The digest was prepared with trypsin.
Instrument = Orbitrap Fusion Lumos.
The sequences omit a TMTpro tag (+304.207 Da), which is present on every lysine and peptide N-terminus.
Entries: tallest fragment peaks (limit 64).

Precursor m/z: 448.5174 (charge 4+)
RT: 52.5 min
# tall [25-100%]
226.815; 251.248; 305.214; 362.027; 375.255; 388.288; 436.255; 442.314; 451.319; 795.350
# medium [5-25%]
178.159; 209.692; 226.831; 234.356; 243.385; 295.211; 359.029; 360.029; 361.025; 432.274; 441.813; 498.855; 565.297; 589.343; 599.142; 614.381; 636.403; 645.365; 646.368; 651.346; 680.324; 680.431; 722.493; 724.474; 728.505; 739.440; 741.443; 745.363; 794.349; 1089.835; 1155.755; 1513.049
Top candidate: MEDDIKK - 99%
Elemental formula: C60[13C]21H138N12[15N]6O23S
Calculated mass: 1790.0430 Da
Precursor mass error: -1.4 ppm
Intensity explained: 41%
Residues the ladder does not order: none
Interpreted peaks: 451.319: y1, 442.314: y2^2, 295.211: y2^3, 498.855: y3^2, 436.255: b1, 565.297: b2, 680.324: b3, 795.350: b4, 305.214: tag ion